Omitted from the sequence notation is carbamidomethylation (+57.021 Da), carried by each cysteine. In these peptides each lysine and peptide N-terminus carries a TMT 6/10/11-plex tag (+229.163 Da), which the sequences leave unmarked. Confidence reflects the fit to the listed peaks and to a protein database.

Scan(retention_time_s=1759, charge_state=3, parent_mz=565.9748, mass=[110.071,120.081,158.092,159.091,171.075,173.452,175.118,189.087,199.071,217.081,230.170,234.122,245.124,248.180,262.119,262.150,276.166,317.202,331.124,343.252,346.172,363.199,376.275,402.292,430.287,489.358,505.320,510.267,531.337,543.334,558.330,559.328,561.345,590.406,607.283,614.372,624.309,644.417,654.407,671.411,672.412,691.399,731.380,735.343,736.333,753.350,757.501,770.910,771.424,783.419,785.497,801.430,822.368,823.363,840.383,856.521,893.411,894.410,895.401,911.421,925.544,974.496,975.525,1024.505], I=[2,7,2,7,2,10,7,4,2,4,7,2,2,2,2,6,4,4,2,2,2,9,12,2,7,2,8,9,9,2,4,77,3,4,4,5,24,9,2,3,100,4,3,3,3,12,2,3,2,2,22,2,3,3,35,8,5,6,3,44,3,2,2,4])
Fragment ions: y1 = 175.118; y2 = 262.150; y3 = 363.199; y4 = 510.267; y5 = 624.309; y6 = 753.350; y7 = 840.383; y8 = 911.421; y9 = 1024.505; b1 = 317.202; b2 = 430.287; b3 = 559.328; b4 = 672.412; b5 = 785.497; y1-NH3 = 158.092; y2-NH3 = 245.124; y3-NH3 = 346.172; y5-NH3 = 607.283; y6-H2O = 735.343; y6-NH3 = 736.333; y7-H2O = 822.368; y7-NH3 = 823.363; y8-H2O = 893.411; b4-H2O = 654.407; a2 = 402.292; a3 = 531.337; a4 = 644.417; a5 = 757.501; TS-H2O internal = 171.075; TS internal = 189.087; SE-H2O internal = 199.071; SE internal = 217.081; NF-CO internal = 234.122; NF internal = 262.119; SEN internal = 331.124; Imm-F = 120.081; whole tag = 230.170; y8-H2O 13C = 894.410
Possible identities:
- SLELIASENFTSR [high, 99%]
PTMs: only the fixed ones; Precursor error: -1.0 ppm; Cleavages seen: 12 of 12; Neutral mass: 1694.903 Da; Stretches of unproven order: none

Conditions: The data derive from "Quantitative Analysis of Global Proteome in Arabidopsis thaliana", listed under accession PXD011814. Source species: Arabidopsis thaliana. Conditions of this sample: material: seedling. Enzyme used for proteolysis: trypsin. Fragment spectra were generated by HCD and measured on Q Exactive.